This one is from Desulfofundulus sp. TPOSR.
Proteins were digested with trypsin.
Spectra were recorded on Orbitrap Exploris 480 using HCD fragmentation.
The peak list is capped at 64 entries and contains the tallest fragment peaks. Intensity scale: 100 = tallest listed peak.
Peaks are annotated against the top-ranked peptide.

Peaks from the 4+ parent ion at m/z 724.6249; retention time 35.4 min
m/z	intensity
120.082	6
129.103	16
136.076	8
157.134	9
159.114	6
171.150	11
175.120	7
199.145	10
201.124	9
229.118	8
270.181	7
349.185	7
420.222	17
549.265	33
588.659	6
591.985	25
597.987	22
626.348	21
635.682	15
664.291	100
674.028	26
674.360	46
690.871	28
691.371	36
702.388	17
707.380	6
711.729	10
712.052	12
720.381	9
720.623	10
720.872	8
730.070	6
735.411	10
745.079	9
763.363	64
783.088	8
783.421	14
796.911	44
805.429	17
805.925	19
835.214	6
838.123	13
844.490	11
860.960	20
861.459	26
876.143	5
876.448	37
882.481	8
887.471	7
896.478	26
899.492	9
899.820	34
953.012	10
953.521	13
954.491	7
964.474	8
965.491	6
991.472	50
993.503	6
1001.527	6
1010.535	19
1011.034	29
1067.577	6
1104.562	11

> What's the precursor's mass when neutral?
2894.470 Da, calculated as (m/z − 1.00728) × 4.

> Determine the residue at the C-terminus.
Arginine, written R.

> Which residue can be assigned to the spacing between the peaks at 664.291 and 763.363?
A gap of 99.072 fits valine (V), residue mass 99.068.

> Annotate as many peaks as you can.
imm F 120.082
imm Y 136.076
y1 175.120
b2 201.124
internal-ID 229.118
y3 349.185
y4 420.222
y5 549.265
b15+++ 597.987
b16+++ 635.682
y6 664.291
b17+++ 674.028
b17+++ isotope 674.360
b11++ 690.871
b11++ isotope 691.371
y7 763.363
b20+++ 783.088
b20+++ isotope 783.421
b13++ 796.911
y15-H2O++ 805.925
b14++ 860.960
b14++ isotope 861.459
y8 876.448
b15-H2O++ 887.471
b15++ 896.478
b16++ 953.012
b16++ isotope 953.521
b8 964.474
y9 991.472
b17-H2O++ 1001.527
b17++ 1010.535
b17++ isotope 1011.034
y10 1104.562

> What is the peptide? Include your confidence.
LSDRYITDRFLPDKAIDLVDEASSR
Reliability: 90%

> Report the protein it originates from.
AAA domain-containing protein (GFC01_06815, A0A6N7IPN0, Desulfofundulus thermobenzoicus), residues 381 to 405; the same sequence is also encoded elsewhere (other genes: 1).